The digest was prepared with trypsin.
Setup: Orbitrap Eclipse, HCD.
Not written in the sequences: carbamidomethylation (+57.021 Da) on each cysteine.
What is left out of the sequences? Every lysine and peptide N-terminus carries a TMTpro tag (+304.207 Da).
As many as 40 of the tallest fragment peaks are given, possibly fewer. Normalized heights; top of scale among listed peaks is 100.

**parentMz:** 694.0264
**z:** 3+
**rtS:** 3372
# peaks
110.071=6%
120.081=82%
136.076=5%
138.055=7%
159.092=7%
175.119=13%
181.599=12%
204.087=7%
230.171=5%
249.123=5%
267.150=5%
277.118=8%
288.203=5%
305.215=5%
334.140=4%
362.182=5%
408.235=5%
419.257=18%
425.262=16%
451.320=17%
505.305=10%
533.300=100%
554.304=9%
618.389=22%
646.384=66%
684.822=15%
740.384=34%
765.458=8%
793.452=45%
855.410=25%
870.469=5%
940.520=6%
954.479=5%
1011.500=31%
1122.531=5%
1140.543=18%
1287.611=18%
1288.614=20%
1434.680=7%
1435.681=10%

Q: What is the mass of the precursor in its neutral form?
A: The value is 2079.057 Da, the product of (m/z − 1.00728) and 3.

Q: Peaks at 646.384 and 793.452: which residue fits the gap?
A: Gap 147.068: phenylalanine (F), residue mass 147.068.

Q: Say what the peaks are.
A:
m/z 175.119: y1+
m/z 288.203: y2+
m/z 425.262: y3+
m/z 554.304: y4+
m/z 740.384: y5+
m/z 855.410: y6+
m/z 954.479: y7+
m/z 1011.500: y8+
m/z 1140.543: y9+
m/z 1287.611: y10+
m/z 1434.680: y11+
m/z 419.257: b1+
m/z 533.300: b2+
m/z 646.384: b3+
m/z 793.452: b4+
m/z 940.520: b5+
m/z 408.235: y3-NH3+
m/z 362.182: y5-NH3++
m/z 1122.531: y9-H2O+
m/z 505.305: a2+
m/z 618.389: a3+
m/z 765.458: a4+
m/z 249.123: internal FE-CO
m/z 277.118: internal FE
m/z 334.140: internal FEG
m/z 110.071: Imm-H
m/z 120.081: Imm-F
m/z 159.092: Imm-W
m/z 305.215: intact tag
m/z 1288.614: y10+ 13C
m/z 1435.681: y11+ 13C

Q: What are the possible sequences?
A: {"NNLFFEGVDWEHIR": "very high"}

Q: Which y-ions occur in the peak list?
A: y1, y2, y3, y4, y5, y6, y7, y8, y9, y10 and y11.

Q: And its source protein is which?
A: Serine/threonine-protein kinase 38 (Stk38, Q91VJ4), residues 378 to 391.

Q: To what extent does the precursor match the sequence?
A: The computed m/z is 694.0239; the error is therefore +3.6 ppm.